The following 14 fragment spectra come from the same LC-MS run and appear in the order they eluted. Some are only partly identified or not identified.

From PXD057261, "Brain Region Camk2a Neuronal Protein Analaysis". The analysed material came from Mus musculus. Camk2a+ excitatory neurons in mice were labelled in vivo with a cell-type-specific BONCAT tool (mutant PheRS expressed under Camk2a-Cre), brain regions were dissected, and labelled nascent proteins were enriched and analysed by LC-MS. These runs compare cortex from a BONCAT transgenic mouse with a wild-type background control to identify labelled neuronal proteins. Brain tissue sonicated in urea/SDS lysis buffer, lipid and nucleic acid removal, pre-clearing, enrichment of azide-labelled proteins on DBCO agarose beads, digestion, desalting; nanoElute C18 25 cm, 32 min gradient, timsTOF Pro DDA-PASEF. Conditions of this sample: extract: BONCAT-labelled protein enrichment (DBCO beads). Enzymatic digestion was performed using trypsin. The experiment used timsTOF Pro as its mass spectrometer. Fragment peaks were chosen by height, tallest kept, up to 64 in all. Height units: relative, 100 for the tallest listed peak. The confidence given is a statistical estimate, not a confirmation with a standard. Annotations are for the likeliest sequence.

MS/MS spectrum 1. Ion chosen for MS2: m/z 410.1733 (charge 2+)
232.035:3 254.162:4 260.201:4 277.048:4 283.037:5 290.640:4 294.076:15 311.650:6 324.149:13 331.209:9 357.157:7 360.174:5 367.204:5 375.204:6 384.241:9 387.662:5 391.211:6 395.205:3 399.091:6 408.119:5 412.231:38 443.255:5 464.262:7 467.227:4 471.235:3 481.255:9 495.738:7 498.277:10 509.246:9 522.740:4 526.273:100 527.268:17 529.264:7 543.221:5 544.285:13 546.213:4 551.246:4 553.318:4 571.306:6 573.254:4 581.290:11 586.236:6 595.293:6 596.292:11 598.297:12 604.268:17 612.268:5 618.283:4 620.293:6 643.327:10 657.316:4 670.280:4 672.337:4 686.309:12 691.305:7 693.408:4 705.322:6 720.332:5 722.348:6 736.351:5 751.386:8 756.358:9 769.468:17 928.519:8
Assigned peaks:
294.076 → y2 +C(cam)D
408.119 → y3 +N
254.162 → b2 +RP
412.231 → b4 +SA
526.273 → b5 +N
686.309 → b6 +C(cam)
395.205 → b4-NH3
509.246 → b5-NH3
498.277 → a5
Leading candidate: RPSANC(cam)D - highly likely, 90%
Bond coverage: 4 of 6 | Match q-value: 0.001

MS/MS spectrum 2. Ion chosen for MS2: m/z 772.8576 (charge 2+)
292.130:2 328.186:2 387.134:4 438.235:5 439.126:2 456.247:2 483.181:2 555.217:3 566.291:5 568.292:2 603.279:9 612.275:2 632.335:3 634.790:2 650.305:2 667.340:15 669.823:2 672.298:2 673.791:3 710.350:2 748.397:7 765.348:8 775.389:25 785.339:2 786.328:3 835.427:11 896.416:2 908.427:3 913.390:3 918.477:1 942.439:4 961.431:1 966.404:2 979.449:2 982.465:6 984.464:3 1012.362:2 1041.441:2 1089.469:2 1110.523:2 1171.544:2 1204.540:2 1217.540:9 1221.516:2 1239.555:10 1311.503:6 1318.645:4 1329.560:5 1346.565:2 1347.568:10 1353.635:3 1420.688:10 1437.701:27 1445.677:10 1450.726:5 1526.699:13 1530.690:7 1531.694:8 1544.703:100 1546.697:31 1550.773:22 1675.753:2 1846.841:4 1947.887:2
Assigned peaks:
438.235 → y3 +YQK
566.291 → y4 +Q
667.340 → y5 +T
1089.469 → y8 +M(diox)C(cam)V
1217.540 → y9 +Q
1346.565 → y10 +E
673.791 → y10²⁺
328.186 → b3 +VVE
456.247 → b4 +Q
650.305 → y5-NH3
748.397 → y6-H2O
908.427 → y7-H2O
1329.560 → y10-NH3
1544.703 → precursor
Leading candidate: VVEQM(diox)C(cam)VTQYQK - about even, 40% or something else - about even, 60%

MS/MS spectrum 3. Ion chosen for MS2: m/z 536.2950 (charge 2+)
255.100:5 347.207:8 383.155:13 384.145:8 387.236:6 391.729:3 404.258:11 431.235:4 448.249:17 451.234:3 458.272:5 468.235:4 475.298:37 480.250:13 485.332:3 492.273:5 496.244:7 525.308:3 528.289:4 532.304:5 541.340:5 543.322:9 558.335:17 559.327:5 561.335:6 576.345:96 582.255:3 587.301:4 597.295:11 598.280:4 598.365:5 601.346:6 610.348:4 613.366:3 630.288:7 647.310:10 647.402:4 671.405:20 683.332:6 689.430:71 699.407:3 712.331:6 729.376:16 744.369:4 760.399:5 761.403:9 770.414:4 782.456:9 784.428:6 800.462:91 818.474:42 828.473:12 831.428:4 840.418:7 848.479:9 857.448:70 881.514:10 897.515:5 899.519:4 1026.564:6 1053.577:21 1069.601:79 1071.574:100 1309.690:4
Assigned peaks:
404.258 → y3 +TRK
475.298 → y4 +A
576.345 → y5 +T
689.430 → y6 +L
818.474 → y7 +E
383.155 → b4
496.244 → b5 +L
597.295 → b6 +T
387.236 → y3-NH3
458.272 → y4-NH3
558.335 → y5-H2O
559.327 → y5-NH3
800.462 → y7-H2O
899.519 → y8-H2O
1071.574 → precursor
Leading candidate: N(-nh3)GVELTATRK - more likely than not, 70% or something else - less likely, 30%

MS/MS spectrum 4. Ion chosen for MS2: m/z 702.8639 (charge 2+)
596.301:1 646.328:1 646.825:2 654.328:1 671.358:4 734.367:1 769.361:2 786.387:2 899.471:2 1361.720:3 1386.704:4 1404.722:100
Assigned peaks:
671.358 → y6
786.387 → y7 +D
899.471 → y8 +I
646.328 → y11²⁺ +TQY
734.367 → b6
654.328 → y6-NH3
769.361 → y7-NH3
1404.722 → precursor
Leading candidate: LTQYIDGQ(deam)GRPR - highly likely, 85% or something else - less likely, 15%
Bond coverage: 4 of 11 | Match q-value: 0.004

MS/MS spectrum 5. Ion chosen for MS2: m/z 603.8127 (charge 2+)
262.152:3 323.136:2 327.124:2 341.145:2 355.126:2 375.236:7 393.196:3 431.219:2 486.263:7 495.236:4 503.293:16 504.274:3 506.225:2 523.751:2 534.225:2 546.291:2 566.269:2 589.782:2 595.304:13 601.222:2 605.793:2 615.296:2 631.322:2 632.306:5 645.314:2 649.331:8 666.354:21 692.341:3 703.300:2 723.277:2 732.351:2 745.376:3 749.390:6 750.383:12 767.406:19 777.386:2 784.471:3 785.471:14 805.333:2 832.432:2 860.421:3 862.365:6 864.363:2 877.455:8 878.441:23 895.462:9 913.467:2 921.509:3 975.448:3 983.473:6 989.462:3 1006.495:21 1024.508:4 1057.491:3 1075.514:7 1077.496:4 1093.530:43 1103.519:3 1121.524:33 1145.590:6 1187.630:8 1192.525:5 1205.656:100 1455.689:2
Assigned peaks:
262.152 → y2 +SR
375.236 → y3 +L
503.293 → y4 +Q
666.354 → y5 +Y
767.406 → y6 +T
895.462 → y7 +Q
1024.508 → y8 +E
1093.530 → y9 +S(-h2o)
486.263 → y4-NH3
649.331 → y5-NH3
749.390 → y6-H2O
750.383 → y6-NH3
877.455 → y7-H2O
878.441 → y7-NH3
1006.495 → y8-H2O
1075.514 → y9-H2O
Leading candidate: IS(-h2o)EQTYQLSR - about even, 60% or ISE(-h2o)QTYQLSR - less likely, 30%
These differ only in where the modification sits.

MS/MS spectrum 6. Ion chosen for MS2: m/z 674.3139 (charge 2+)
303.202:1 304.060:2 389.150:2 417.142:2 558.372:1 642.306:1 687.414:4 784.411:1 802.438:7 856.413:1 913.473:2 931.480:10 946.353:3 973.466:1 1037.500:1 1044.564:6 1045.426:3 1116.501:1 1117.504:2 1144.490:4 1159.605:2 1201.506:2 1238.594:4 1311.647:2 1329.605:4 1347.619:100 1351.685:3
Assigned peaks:
303.202 → y3 +VGK
558.372 → y5 +RV
687.414 → y6 +E
802.438 → y7 +D
931.480 → y8 +E
1044.564 → y9 +L
304.060 → b2 +(fo)-C(cam)D
417.142 → b3 +L
946.353 → b7
1045.426 → b8 +V
1144.490 → b9 +V
1201.506 → b10 +G
913.473 → y8-H2O
389.150 → a3
1116.501 → a9
1347.619 → precursor
Leading candidate: (fo)-C(cam)DLEDERVVGK - highly likely, 90%
Bond coverage: 9 of 10 | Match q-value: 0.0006

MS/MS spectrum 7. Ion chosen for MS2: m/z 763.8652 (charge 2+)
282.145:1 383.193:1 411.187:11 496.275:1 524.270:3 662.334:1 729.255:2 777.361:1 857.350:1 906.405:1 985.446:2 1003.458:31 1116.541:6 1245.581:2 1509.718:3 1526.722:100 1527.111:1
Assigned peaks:
662.334 → y5
777.361 → y6 +D
906.405 → y7 +E
1003.458 → y8 +P
1116.541 → y9 +L
1245.581 → y10 +E
282.145 → b3 +(pyro)-EGL
411.187 → b4 +E
524.270 → b5 +L
985.446 → y8-H2O
383.193 → a4
496.275 → a5
1526.722 → precursor
729.255 → int(PEDEEE)
Leading candidate: (pyro)-EGLELPEDEEEKK - more likely than not, 70% or something else - less likely, 30%

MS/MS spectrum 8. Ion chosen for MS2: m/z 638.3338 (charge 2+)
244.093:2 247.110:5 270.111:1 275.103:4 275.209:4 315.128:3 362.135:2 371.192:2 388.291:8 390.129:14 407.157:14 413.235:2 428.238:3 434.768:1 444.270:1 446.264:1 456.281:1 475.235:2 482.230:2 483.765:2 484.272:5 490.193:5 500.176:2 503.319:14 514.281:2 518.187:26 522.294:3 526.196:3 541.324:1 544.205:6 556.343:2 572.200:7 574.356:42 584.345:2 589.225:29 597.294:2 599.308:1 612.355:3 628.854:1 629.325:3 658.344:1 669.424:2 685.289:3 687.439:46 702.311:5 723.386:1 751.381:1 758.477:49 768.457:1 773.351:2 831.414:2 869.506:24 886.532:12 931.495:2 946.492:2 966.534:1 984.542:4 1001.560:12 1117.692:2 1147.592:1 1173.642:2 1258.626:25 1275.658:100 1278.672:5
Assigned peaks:
275.209 → y2 +KK
388.291 → y3 +L
503.319 → y4 +D
574.356 → y5 +A
687.439 → y6 +L
758.477 → y7 +A
886.532 → y8 +Q
1001.560 → y9 +D
275.103 → b2 +(pyro)-EY
390.129 → b3 +D
518.187 → b4 +Q
589.225 → b5 +A
702.311 → b6 +L
773.351 → b7 +A
556.343 → y5-H2O
669.424 → y6-H2O
869.506 → y8-NH3
434.768 → y8-H2O²⁺
984.542 → y9-NH3
1147.592 → y10-NH3
500.176 → b4-H2O
572.200 → b5-NH3
685.289 → b6-NH3
247.110 → a2
362.135 → a3
490.193 → a4
629.325 → precursor-H2O²⁺
1275.658 → precursor
244.093 → int(DQ)
315.128 → int(DQA)
371.192 → int(ALAD)
407.157 → int(YDQ)
Leading candidate: (pyro)-EYDQALADLKK - more likely than not, 75% or something else - less likely, 25%

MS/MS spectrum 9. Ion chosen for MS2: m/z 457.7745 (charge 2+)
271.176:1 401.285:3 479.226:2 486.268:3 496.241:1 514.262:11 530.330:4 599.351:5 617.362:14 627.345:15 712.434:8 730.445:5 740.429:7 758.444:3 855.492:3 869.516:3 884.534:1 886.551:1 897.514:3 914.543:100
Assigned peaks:
401.285 → y3 +LLR
530.330 → y4 +E
617.362 → y5 +S
730.445 → y6 +L
514.262 → b4
627.345 → b5 +L
740.429 → b6 +L
271.176 → y2-NH3
599.351 → y5-H2O
712.434 → y6-H2O
486.268 → a4
914.543 → precursor
Leading candidate: (fo)-RLSELLR - highly likely, 85% or something else - less likely, 15%
Bond coverage: 6 of 6 | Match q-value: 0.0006

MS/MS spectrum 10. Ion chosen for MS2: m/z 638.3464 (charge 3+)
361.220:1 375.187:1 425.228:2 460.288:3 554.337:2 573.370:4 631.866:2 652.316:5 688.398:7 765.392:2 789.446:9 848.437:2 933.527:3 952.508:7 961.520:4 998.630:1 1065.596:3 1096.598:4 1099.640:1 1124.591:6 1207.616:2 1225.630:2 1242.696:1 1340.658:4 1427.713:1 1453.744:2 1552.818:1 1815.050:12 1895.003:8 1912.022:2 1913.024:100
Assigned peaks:
361.220 → y3 +VSR
460.288 → y4 +V
573.370 → y5 +L
688.398 → y6 +D
789.446 → y7 +T
952.508 → y8 +Y
1065.596 → y9 +L
652.316 → b5
375.187 → b6²⁺ +P
848.437 → b7 +V
961.520 → b8 +L
1124.591 → b9 +Y
1225.630 → b10 +T
1340.658 → b11 +D
1453.744 → b12 +L
1552.818 → b13 +V
554.337 → b5-H3PO4
1207.616 → b10-H2O
1242.696 → b11-H3PO4
933.527 → a8
1913.024 → precursor
Leading candidate: SRS(ph)LKPVLYTDLVVSR - about even, 60% or S(ph)RSLKPVLYTDLVVSR - less likely, 30% or something else - less likely, 10%
These differ only in where the modification sits.

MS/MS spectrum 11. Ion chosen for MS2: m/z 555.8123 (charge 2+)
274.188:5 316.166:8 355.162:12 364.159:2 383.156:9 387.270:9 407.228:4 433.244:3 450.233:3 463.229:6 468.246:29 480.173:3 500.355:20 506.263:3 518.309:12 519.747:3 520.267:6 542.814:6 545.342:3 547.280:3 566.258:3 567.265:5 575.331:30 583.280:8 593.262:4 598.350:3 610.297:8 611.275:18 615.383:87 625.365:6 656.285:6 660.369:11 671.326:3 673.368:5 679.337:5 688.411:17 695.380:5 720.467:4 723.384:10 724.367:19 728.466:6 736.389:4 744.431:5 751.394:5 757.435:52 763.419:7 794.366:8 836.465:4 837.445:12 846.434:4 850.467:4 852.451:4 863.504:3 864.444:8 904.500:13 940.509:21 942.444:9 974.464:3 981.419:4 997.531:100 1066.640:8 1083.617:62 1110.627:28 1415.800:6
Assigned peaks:
274.188 → y2 +VR
387.270 → y3 +I
500.355 → y4 +L
615.383 → y5 +D
728.466 → y6 +I
940.509 → y8 +D(-h2o)D
997.531 → y9 +G
383.156 → b4
598.350 → y5-NH3
593.262 → b6-H2O
355.162 → a4
Leading candidate: LGD(-h2o)DIDLIVR - about even, 45% or LGDD(-h2o)IDLIVR - about even, 45%
These differ only in where the modification sits.

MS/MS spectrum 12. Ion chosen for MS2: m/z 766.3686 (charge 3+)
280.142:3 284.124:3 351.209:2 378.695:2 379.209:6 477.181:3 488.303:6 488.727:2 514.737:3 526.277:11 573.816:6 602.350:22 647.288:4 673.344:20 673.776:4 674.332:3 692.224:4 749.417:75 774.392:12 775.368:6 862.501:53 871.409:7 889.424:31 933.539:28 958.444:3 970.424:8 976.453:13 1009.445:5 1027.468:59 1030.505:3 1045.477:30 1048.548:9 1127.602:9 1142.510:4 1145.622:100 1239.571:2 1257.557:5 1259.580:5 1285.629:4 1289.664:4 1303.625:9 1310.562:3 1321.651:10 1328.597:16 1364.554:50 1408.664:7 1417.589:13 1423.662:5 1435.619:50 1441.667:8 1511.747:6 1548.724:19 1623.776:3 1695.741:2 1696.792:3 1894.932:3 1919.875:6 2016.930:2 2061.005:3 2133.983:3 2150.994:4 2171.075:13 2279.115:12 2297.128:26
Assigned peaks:
488.303 → y4
602.350 → y5 +N
749.417 → y6 +F
862.501 → y7 +L
933.539 → y8 +A
1321.651 → y11 +C(cam)P(ox)D
1408.664 → y12 +S
280.142 → b3 +AAH
379.209 → b4 +V
526.277 → b5 +F
673.344 → b6 +F
774.392 → b7 +T
889.424 → b8 +D
976.453 → b9 +S
488.727 → b9²⁺
1364.554 → b12 +C(cam)P(ox)D
1695.741 → b15 +ALF
2150.994 → b19
1303.625 → y11-H2O
378.695 → b7-H2O²⁺
871.409 → b8-H2O
958.444 → b9-H2O
673.776 → b12-H2O²⁺
1417.589 → b13-H2O
2133.983 → b19-NH3
Leading candidate: AAHVFFTDSC(cam)P(ox)DALFNELVK - more likely than not, 75% or something else - less likely, 25%

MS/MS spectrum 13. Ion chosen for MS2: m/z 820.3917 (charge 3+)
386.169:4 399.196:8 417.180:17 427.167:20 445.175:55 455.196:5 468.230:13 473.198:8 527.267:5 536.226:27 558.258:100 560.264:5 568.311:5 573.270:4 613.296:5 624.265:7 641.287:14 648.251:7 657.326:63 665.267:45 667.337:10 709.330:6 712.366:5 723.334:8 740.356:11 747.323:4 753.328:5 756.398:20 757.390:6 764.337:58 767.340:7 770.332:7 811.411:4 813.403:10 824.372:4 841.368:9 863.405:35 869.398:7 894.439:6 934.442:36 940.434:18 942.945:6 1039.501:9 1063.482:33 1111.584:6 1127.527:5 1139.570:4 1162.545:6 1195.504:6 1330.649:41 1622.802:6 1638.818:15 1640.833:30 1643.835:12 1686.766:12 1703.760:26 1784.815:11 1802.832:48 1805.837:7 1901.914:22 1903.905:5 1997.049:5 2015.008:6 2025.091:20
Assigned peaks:
536.226 → y4
665.267 → y5 +E
764.337 → y6 +V
863.405 → y7 +V
934.442 → y8 +A
1063.482 → y9 +E
1162.545 → y10 +V
1330.649 → y12 +PA
709.330 → y13²⁺ +S
1703.760 → y16 +GDN
1802.832 → y17 +V
1901.914 → y18 +V
2015.008 → y19 +L
445.175 → b4
558.258 → b5 +L
657.326 → b6 +V
756.398 → b7 +V
648.251 → y5-NH3
573.270 → y10-NH3²⁺
1784.815 → y17-H2O
942.945 → y18-NH3²⁺
427.167 → b4-H2O
417.180 → a4
386.169 → int(VGDN)
Leading candidate: C(pyrocam)STLLVVGDNSPAVEAVVEC(cam)NSR - more likely than not, 70% or something else - less likely, 30%

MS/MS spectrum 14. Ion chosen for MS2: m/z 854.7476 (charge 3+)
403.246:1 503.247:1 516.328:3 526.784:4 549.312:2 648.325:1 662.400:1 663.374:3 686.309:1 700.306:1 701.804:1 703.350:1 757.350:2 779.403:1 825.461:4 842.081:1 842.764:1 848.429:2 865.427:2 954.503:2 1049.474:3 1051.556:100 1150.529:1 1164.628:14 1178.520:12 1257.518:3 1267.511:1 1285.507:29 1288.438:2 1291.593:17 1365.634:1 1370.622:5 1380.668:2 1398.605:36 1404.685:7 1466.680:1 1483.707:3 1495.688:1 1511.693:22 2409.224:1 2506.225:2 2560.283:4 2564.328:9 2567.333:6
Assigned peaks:
549.312 → y4
662.400 → y5 +L
825.461 → y6 +Y
954.503 → y7 +E
1051.556 → y8 +P
1164.628 → y9 +I
403.246 → b3 +RVF
516.328 → b4 +I
1285.507 → b10
1398.605 → b11 +L
1511.693 → b12 +I
1267.511 → b10-H2O
1257.518 → a10
503.247 → int(IPEY)
Leading candidate: RVFIM(diox)DSC(cam)DELIPEYLNFIR - about even, 40% or something else - about even, 60%